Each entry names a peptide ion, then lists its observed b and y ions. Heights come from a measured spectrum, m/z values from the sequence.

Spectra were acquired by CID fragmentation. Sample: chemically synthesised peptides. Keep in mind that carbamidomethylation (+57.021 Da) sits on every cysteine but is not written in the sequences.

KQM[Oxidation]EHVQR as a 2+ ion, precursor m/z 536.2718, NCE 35
moz=175.12 | relInt=200 | ann=y1
moz=303.18 | relInt=200 | ann=y2
moz=385.19 | relInt=100 | ann=b6++
moz=402.25 | relInt=300 | ann=y3
moz=449.22 | relInt=200 | ann=b7++
moz=472.22 | relInt=999 | ann=y7++
moz=539.30 | relInt=100 | ann=y4
moz=668.35 | relInt=300 | ann=y5
moz=670.30 | relInt=100 | ann=b5
moz=769.37 | relInt=100 | ann=b6
moz=815.38 | relInt=500 | ann=y6
moz=897.42 | relInt=200 | ann=b7
moz=943.44 | relInt=400 | ann=y7

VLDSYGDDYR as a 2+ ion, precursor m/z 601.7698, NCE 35
moz=213.16 | relInt=170 | ann=b2
moz=313.13 | relInt=20 | ann=y5++
moz=328.19 | relInt=100 | ann=b3
moz=338.18 | relInt=290 | ann=y2
moz=415.22 | relInt=110 | ann=b4
moz=453.21 | relInt=60 | ann=y3
moz=495.69 | relInt=50 | ann=y8++
moz=552.24 | relInt=80 | ann=y9++
moz=568.24 | relInt=80 | ann=y4
moz=578.28 | relInt=270 | ann=b5
moz=625.26 | relInt=699 | ann=y5
moz=635.30 | relInt=30 | ann=b6
moz=750.33 | relInt=30 | ann=b7
moz=788.32 | relInt=260 | ann=y6
moz=865.36 | relInt=200 | ann=b8
moz=875.35 | relInt=250 | ann=y7
moz=990.38 | relInt=999 | ann=y8
moz=1028.42 | relInt=20 | ann=b9
moz=1103.46 | relInt=40 | ann=y9

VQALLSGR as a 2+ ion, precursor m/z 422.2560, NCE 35
moz=228.13 | relInt=360 | ann=b2
moz=232.14 | relInt=30 | ann=y2
moz=299.17 | relInt=170 | ann=b3
moz=319.17 | relInt=140 | ann=y3
moz=372.72 | relInt=70 | ann=y7++
moz=412.26 | relInt=130 | ann=b4
moz=432.26 | relInt=210 | ann=y4
moz=525.34 | relInt=70 | ann=b5
moz=545.34 | relInt=210 | ann=y5
moz=612.37 | relInt=10 | ann=b6
moz=616.38 | relInt=999 | ann=y6
moz=744.44 | relInt=10 | ann=y7

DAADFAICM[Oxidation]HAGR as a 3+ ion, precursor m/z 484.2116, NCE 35
moz=187.07 | relInt=110 | ann=b2
moz=258.11 | relInt=50 | ann=b3
moz=373.14 | relInt=60 | ann=b4
moz=374.15 | relInt=70 | ann=y6++
moz=430.70 | relInt=150 | ann=y7++
moz=440.24 | relInt=10 | ann=y4
moz=466.22 | relInt=350 | ann=y8++
moz=520.20 | relInt=70 | ann=b5
moz=539.75 | relInt=310 | ann=y9++
moz=591.24 | relInt=30 | ann=b6
moz=597.26 | relInt=350 | ann=y10++
moz=632.78 | relInt=999 | ann=y11++
moz=704.33 | relInt=20 | ann=b7

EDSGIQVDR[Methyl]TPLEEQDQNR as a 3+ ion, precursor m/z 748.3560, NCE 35
moz=289.16 | relInt=20 | ann=y2
moz=330.66 | relInt=10 | ann=y5++
moz=389.13 | relInt=10 | ann=b4
moz=417.22 | relInt=70 | ann=y3
moz=459.70 | relInt=20 | ann=y7++
moz=502.21 | relInt=70 | ann=b5
moz=516.24 | relInt=10 | ann=y8++
moz=532.25 | relInt=130 | ann=y4
moz=558.27 | relInt=30 | ann=b10++
moz=564.77 | relInt=240 | ann=y9++
moz=606.80 | relInt=30 | ann=b11++
moz=615.29 | relInt=60 | ann=y10++
moz=630.27 | relInt=40 | ann=b6
moz=660.31 | relInt=120 | ann=y5
moz=663.34 | relInt=70 | ann=b12++
moz=700.35 | relInt=120 | ann=y11++
moz=727.86 | relInt=120 | ann=b13++
moz=729.34 | relInt=90 | ann=b7
moz=757.86 | relInt=320 | ann=y12++
moz=789.35 | relInt=180 | ann=y6
moz=792.38 | relInt=60 | ann=b14++
moz=807.40 | relInt=490 | ann=y13++
moz=844.37 | relInt=10 | ann=b8
moz=856.41 | relInt=60 | ann=b15++
moz=871.43 | relInt=999 | ann=y14++
moz=913.92 | relInt=40 | ann=b16++
moz=918.39 | relInt=160 | ann=y7
moz=927.97 | relInt=90 | ann=y15++
moz=956.48 | relInt=120 | ann=y16++
moz=977.95 | relInt=10 | ann=b17++
moz=1000.00 | relInt=190 | ann=y17++
moz=1014.49 | relInt=20 | ann=b9
moz=1031.48 | relInt=30 | ann=y8
moz=1034.97 | relInt=30 | ann=b18++
moz=1057.51 | relInt=10 | ann=y18++
moz=1115.53 | relInt=60 | ann=b10
moz=1128.53 | relInt=130 | ann=y9
moz=1229.58 | relInt=20 | ann=y10
moz=1325.67 | relInt=10 | ann=b12

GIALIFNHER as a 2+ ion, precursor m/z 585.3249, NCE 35
moz=171.11 | relInt=50 | ann=b2
moz=175.12 | relInt=50 | ann=y1
moz=242.15 | relInt=270 | ann=b3
moz=304.16 | relInt=80 | ann=y2
moz=351.67 | relInt=30 | ann=y5++
moz=355.23 | relInt=310 | ann=b4
moz=408.21 | relInt=110 | ann=y6++
moz=433.75 | relInt=20 | ann=b8++
moz=441.22 | relInt=180 | ann=y3
moz=464.75 | relInt=310 | ann=y7++
moz=468.32 | relInt=140 | ann=b5
moz=498.27 | relInt=10 | ann=b9++
moz=500.27 | relInt=679 | ann=y8++
moz=555.26 | relInt=280 | ann=y4
moz=556.81 | relInt=260 | ann=y9++
moz=615.39 | relInt=30 | ann=b6
moz=702.33 | relInt=999 | ann=y5
moz=729.43 | relInt=20 | ann=b7
moz=815.42 | relInt=609 | ann=y6
moz=866.49 | relInt=90 | ann=b8
moz=928.50 | relInt=130 | ann=y7
moz=995.53 | relInt=100 | ann=b9
moz=999.54 | relInt=140 | ann=y8

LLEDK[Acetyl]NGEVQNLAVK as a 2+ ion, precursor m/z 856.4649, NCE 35
moz=246.18 | relInt=60 | ann=y2
moz=317.22 | relInt=330 | ann=y3
moz=356.22 | relInt=60 | ann=b3
moz=430.30 | relInt=160 | ann=y4
moz=471.24 | relInt=110 | ann=b4
moz=520.77 | relInt=20 | ann=b9++
moz=544.35 | relInt=430 | ann=y5
moz=584.80 | relInt=10 | ann=b10++
moz=621.35 | relInt=70 | ann=y11++
moz=641.35 | relInt=330 | ann=b5
moz=672.40 | relInt=799 | ann=y6
moz=678.86 | relInt=100 | ann=y12++
moz=698.36 | relInt=240 | ann=b12++
moz=733.88 | relInt=200 | ann=b13++
moz=743.38 | relInt=340 | ann=y13++
moz=755.39 | relInt=340 | ann=b6
moz=771.47 | relInt=819 | ann=y7
moz=783.41 | relInt=30 | ann=b14++
moz=799.92 | relInt=120 | ann=y14++
moz=812.41 | relInt=110 | ann=b7
moz=900.51 | relInt=240 | ann=y8
moz=941.46 | relInt=220 | ann=b8
moz=957.54 | relInt=989 | ann=y9
moz=1040.53 | relInt=370 | ann=b9
moz=1071.58 | relInt=999 | ann=y10
moz=1168.58 | relInt=230 | ann=b10
moz=1241.68 | relInt=320 | ann=y11
moz=1282.63 | relInt=120 | ann=b11
moz=1356.71 | relInt=410 | ann=y12
moz=1395.71 | relInt=440 | ann=b12
moz=1466.75 | relInt=260 | ann=b13
moz=1485.75 | relInt=120 | ann=y13
moz=1565.82 | relInt=310 | ann=b14

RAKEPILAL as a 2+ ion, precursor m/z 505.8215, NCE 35
moz=203.14 | relInt=50 | ann=y2
moz=291.67 | relInt=30 | ann=b5++
moz=316.22 | relInt=50 | ann=y3
moz=348.21 | relInt=110 | ann=b6++
moz=356.24 | relInt=70 | ann=b3
moz=392.25 | relInt=30 | ann=y7++
moz=404.76 | relInt=579 | ann=b7++
moz=427.77 | relInt=30 | ann=y8++
moz=440.27 | relInt=999 | ann=b8++
moz=485.28 | relInt=110 | ann=b4
moz=526.36 | relInt=40 | ann=y5
moz=582.34 | relInt=20 | ann=b5
moz=695.42 | relInt=240 | ann=b6
moz=783.50 | relInt=20 | ann=y7
moz=808.50 | relInt=120 | ann=b7
moz=879.54 | relInt=30 | ann=b8

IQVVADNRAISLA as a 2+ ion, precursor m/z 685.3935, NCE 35
moz=203.14 | relInt=226 | ann=y2
moz=242.15 | relInt=94 | ann=b2
moz=290.17 | relInt=132 | ann=y3
moz=315.70 | relInt=75 | ann=y6++
moz=341.22 | relInt=207 | ann=b3
moz=403.26 | relInt=189 | ann=y4
moz=430.24 | relInt=57 | ann=y8++
moz=440.29 | relInt=94 | ann=b4
moz=448.75 | relInt=38 | ann=b8++
moz=465.75 | relInt=980 | ann=y9++
moz=474.29 | relInt=38 | ann=y5
moz=484.27 | relInt=320 | ann=b9++
moz=511.32 | relInt=75 | ann=b5
moz=515.29 | relInt=19 | ann=y10++
moz=540.81 | relInt=189 | ann=b10++
moz=564.82 | relInt=38 | ann=y11++
moz=584.33 | relInt=509 | ann=b11++
moz=626.35 | relInt=132 | ann=b6
moz=628.85 | relInt=94 | ann=y12++
moz=630.39 | relInt=132 | ann=y6
moz=640.87 | relInt=471 | ann=b12++
moz=740.39 | relInt=19 | ann=b7
moz=744.44 | relInt=75 | ann=y7
moz=859.46 | relInt=113 | ann=y8
moz=896.49 | relInt=57 | ann=b8
moz=930.50 | relInt=151 | ann=y9
moz=967.53 | relInt=170 | ann=b9
moz=1029.57 | relInt=320 | ann=y10
moz=1080.62 | relInt=659 | ann=b10
moz=1128.64 | relInt=170 | ann=y11
moz=1167.65 | relInt=999 | ann=b11

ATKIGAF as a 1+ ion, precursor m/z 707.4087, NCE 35
moz=237.12 | relInt=10 | ann=y2
moz=301.19 | relInt=140 | ann=b3
moz=407.23 | relInt=70 | ann=y4
moz=414.27 | relInt=679 | ann=b4
moz=471.29 | relInt=220 | ann=b5
moz=535.32 | relInt=300 | ann=y5
moz=542.33 | relInt=999 | ann=b6
moz=636.37 | relInt=30 | ann=y6